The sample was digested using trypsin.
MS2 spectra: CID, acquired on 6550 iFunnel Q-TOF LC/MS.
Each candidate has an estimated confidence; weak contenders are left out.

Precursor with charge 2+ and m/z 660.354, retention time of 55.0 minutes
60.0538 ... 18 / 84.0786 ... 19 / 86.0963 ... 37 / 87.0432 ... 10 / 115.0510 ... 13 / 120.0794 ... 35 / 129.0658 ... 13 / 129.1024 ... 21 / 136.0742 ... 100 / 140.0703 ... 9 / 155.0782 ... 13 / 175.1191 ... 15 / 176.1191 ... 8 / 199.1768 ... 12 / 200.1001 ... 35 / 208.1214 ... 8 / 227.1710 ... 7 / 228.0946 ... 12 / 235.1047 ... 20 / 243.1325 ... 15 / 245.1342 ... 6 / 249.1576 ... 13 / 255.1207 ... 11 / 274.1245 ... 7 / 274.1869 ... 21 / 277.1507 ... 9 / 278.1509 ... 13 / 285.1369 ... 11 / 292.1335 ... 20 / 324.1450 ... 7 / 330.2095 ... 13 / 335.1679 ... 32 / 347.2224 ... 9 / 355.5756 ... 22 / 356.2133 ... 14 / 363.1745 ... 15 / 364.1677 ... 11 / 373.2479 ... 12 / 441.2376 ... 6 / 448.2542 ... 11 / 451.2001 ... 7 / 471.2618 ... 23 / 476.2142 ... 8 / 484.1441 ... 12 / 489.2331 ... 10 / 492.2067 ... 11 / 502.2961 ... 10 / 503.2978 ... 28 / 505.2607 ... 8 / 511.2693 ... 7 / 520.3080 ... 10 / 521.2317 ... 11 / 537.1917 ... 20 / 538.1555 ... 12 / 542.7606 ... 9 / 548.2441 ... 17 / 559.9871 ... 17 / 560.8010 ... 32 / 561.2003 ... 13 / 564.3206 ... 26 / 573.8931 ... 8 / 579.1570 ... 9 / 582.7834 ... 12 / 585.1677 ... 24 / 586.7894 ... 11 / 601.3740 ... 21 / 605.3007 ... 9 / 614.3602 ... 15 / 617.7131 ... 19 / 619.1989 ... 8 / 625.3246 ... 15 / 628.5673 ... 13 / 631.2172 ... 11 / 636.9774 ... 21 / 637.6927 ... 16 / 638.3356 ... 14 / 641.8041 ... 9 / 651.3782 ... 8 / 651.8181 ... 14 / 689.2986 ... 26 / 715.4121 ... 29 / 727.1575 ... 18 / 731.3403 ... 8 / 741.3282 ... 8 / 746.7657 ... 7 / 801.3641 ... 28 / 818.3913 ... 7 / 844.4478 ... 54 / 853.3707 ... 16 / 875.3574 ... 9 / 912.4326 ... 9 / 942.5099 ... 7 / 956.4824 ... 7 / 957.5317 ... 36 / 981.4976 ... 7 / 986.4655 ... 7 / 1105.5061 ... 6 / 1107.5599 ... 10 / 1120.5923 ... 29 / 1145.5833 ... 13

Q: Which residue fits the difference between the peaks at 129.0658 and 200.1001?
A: They sit 71.0343 apart, and that matches alanine (A) (residue mass 71.0371).

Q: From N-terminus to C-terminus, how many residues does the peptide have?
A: Its length is 12 residues.

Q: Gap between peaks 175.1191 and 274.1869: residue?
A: The residue mass of valine (V) is 99.0684, which matches the gap of 99.0678.

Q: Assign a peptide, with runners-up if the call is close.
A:
1) AGAYLENVEVVR	99%

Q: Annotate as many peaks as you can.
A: 86.0963 imm. L/I, 129.0658 b2, 136.0742 imm. Y, 175.1191 y1, 200.1001 b3, 274.1869 y2, 502.2961 y4, 560.8010 y9²⁺, 601.3740 y5, 605.3007 b6, 715.4121 y6, 801.3641 b8-NH3, 818.3913 b8, 844.4478 y7, 957.5317 y8, 1120.5923 y9, 1145.5833 b11

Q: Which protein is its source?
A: Pectinesterase (L484_011120, W9QFI6, Morus notabilis), residues 211 to 222.

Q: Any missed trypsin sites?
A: No, none.